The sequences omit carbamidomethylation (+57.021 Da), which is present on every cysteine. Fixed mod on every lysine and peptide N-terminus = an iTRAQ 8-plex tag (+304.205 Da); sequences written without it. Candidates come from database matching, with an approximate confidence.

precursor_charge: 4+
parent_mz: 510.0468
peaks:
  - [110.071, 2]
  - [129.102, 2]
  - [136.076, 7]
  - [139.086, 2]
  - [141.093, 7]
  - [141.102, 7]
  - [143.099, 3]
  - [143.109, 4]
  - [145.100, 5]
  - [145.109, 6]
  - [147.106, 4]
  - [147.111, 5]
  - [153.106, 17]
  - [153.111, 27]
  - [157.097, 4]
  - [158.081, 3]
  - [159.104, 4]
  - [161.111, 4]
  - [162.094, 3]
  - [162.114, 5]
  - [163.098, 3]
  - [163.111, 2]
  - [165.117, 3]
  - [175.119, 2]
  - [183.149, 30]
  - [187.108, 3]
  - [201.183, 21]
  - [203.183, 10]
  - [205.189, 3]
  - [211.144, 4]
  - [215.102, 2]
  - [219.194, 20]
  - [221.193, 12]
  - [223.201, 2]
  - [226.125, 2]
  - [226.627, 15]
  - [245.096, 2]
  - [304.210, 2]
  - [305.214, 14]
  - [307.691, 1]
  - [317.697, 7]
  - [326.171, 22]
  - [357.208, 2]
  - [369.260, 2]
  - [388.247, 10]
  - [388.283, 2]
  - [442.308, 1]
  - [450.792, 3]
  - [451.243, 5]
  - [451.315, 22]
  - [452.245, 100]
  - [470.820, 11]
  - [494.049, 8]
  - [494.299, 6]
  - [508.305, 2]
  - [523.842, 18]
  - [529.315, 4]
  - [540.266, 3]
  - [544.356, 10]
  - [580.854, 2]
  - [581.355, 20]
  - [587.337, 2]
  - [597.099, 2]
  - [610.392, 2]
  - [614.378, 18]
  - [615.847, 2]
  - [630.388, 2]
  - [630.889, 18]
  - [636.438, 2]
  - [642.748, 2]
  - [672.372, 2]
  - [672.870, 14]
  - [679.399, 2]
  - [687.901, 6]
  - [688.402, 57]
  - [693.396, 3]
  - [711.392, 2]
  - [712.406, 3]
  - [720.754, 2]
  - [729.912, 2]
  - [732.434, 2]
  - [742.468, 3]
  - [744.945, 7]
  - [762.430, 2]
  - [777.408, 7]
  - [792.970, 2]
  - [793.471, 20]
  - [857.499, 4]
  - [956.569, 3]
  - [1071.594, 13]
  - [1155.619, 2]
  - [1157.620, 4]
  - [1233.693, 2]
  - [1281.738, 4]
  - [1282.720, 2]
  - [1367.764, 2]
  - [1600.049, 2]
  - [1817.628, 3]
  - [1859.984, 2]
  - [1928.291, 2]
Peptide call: M[Oxidation]PLDVDKYK - firm
Modified residues: oxidation on M1
Explained intensity: 48%
Cleavages seen: 8 of 8
Peak assignments: 452.245 b(1), 688.402 y(6)²⁺, 326.171 int(PLD), 451.315 y(1), 581.355 y(4)²⁺, 793.471 y(8)²⁺, 630.889 y(5)²⁺, 614.378 y(2), 523.842 y(3)²⁺, 305.214 tag ion, 494.049 p-CH4SO⁴⁺, 136.076 imm(Y), 777.408 b(4), 744.945 y(7)²⁺, 494.299 p-CH4SO⁴⁺ iso1, 529.315 y(8)³⁺, 712.406 b(7)²⁺, 540.266 int(PLDVD), 762.430 int(DVDK), 679.399 y(6)-H2O²⁺, 711.392 int(DKY), 307.691 y(2)²⁺

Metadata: The sample originates from Phaeodactylum tricornutum. Conditions of this sample: material: cells; fraction: fraction 3. Acquired on LTQ Orbitrap Velos.